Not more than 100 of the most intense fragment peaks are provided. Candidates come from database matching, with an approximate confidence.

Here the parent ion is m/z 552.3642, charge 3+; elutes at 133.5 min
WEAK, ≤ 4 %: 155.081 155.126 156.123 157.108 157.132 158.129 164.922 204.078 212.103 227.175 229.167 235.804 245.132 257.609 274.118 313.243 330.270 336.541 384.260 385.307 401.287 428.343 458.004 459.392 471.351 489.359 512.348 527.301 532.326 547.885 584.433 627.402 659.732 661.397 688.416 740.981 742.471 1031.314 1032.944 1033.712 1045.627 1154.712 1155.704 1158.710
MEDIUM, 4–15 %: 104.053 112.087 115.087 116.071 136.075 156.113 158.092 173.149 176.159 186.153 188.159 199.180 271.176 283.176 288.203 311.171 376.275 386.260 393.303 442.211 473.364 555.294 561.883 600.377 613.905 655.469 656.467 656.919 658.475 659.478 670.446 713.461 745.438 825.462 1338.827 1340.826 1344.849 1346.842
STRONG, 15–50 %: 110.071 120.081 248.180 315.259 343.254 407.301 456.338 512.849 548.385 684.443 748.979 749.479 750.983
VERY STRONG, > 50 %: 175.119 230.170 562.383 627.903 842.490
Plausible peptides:
  (tmt)-LLK(tmt)PGGVMLLR	confident, 99%
Modifications: a TMT 6/10/11-plex tag on the N-terminus and a TMT 6/10/11-plex tag on K3
Backbone bonds with an ion: 10 of 10
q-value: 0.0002
Protein match: tRNA N(3)-cytidine methyltransferase METTL2 (Mettl2, Q8BMK1)
Species: Mus musculus
Neutral mass: 1654.071 Da
Stretches of unproven order: none
Interpreted peaks:
M immonium 104.053
R-NH3 immonium 112.087
int PG 155.081
y1-H2O 157.108
y1-NH3 158.092
y1 175.119
int LL-CO 199.180
int PGG 212.103
int LL 227.175
tag ion 230.170
int ML 245.132
y2-NH3 271.176
y2 288.203
int PGGV 311.171
a1 315.259
b1 343.254
y3-NH3 384.260
y3 401.287
b3^2+ 407.301
a2 428.343
int PGGVM 442.211
b2 456.338
int LK(tmt) 471.351
b6^2+ 512.849
y4 532.326
int PGGVML 555.294
b7^2+ 562.383
y9^2+ 600.377
b8^2+ 627.903
y10^2+ 656.919
b9^2+ 684.443
y6 688.416
b10^2+ 740.981
y7 745.438
y8-NH3 825.462
y8 842.490

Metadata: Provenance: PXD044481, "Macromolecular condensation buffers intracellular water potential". The sample was prepared from Mus musculus. Protease used: trypsin. Instrument: Q Exactive; fragmentation: HCD.